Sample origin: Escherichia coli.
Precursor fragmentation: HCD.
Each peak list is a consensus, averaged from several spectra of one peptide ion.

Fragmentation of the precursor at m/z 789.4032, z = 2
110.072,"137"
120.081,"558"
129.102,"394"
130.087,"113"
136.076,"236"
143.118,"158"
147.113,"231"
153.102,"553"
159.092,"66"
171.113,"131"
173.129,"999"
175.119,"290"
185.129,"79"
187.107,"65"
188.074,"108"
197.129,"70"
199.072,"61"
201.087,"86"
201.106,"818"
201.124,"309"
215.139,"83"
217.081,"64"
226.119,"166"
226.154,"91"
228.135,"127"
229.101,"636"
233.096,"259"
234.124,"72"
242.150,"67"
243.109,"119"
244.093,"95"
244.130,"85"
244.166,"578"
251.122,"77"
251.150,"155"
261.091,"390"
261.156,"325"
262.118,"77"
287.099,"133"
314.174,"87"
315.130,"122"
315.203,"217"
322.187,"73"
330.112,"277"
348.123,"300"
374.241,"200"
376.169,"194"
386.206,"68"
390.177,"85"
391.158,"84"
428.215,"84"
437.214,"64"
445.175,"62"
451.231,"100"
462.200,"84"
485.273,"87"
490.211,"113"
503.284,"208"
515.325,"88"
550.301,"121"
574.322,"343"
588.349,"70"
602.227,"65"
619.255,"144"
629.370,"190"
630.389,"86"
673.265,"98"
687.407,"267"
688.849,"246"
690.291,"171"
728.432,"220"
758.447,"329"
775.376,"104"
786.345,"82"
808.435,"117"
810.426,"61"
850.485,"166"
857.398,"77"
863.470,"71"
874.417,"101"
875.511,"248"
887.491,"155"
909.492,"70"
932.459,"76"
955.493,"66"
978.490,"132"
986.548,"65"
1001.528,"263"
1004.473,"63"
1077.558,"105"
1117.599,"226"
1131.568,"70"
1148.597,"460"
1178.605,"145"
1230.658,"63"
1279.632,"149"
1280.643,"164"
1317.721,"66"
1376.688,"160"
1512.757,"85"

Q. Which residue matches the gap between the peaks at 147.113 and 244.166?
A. gap=97.053; residue=proline (P); residue mass=97.053

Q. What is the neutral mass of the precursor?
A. Take the m/z, subtract 1.00728, multiply what remains by 2, and you get 1576.792 Da.

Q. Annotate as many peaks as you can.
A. 147.11 (y1 +K), 244.17 (y2 +P), 315.20 (y3 +A), 515.33 (y5 +SL), 728.43 (y7 +VN), 1117.60 (y10 +NQF), 1317.72 (y12 +SL), 261.09 (b2 +ME), 348.12 (b3 +S), 129.10 (y1-H2O), 130.09 (y1-NH3), 226.15 (y2-H2O), 550.30 (y10-H2O 2+), 330.11 (b3-H2O), 233.10 (a2), 386.21 (internal NSLA), 390.18 (internal NQF), 120.08 (imm(F))

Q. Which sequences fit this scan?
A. MESLNQFVNSLAPK (prob. 99%)